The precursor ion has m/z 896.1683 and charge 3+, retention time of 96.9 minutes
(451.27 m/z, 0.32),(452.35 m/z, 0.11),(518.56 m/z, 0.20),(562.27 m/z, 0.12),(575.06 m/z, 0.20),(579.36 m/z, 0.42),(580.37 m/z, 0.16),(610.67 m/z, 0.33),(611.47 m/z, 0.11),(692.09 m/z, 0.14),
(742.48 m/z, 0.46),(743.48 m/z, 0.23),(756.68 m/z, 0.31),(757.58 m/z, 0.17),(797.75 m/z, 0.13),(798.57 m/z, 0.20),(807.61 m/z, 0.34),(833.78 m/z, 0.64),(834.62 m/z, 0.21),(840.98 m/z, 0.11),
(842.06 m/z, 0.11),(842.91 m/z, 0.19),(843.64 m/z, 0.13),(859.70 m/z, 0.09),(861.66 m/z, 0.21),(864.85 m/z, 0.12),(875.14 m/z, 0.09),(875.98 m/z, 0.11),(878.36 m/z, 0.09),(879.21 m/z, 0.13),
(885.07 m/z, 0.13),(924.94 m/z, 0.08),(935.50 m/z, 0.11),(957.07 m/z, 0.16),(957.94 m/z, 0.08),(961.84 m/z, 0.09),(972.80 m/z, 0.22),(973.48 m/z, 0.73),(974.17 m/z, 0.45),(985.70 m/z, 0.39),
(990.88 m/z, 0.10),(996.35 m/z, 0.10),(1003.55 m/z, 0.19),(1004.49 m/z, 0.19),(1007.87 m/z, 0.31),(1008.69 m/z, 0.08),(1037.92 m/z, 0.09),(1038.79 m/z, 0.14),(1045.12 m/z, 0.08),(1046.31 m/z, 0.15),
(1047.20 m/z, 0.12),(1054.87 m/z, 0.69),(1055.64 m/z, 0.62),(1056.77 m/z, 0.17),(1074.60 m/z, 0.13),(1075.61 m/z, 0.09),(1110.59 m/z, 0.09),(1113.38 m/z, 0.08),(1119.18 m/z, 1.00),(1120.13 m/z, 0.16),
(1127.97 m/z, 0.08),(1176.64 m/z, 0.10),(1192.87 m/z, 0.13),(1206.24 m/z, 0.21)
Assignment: (tmtpro)-HAPGLIAALAYETANFYQK(tmtpro) (prob. 0.99)
Modified residues: a TMTpro tag on the N-terminus and a TMTpro tag on K19
Chemical formula: C113[13C]14H194N26[15N]4O33
Theoretical neutral mass: 2685.4776 Da
Precursor mass error: +2.0 ppm
Intensity explained: 34%
Backbone bonds with an ion: 10 of 18
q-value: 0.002
Source protein: BRO1 domain-containing protein BROX (BROX, Q5VW32)
Residues: 204-222
Taxon: Homo sapiens
Peak identities: b(16)++ = 973.48 | b(17)++ = 1054.87 | y(3)+ = 742.48 | y(2)+ = 579.36 | b(10)++ = 610.67 | y(1)+ = 451.27 | b(12)++ = 756.68 | y(3)+ iso1 = 743.48 | b(9)++ = 575.06 | b(8)++ = 518.56 | y(5)+ = 1003.55 | y(2)+ iso1 = 580.37 | b(11)++ = 692.09 | y(6)+ = 1074.60 | y(1)+ iso1 = 452.35 | y(6)+ iso1 = 1075.61

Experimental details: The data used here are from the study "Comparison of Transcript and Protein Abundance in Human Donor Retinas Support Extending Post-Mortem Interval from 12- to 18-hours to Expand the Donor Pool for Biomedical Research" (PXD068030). The material is from Homo sapiens. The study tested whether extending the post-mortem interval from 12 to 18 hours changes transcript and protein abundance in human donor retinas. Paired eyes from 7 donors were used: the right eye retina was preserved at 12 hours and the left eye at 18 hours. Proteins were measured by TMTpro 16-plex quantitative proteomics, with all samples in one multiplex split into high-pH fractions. Experimental condition: material: retina (macular punch inferior to fovea); mixed in multiplex: post-mortem interval 12 h and 18 h, 7 donors; fraction: high pH fraction 35% acetonitrile. For digestion, trypsin was used. Note that the data were acquired on Orbitrap Eclipse with CID fragmentation. Fragment tolerance: 0.5 m/z.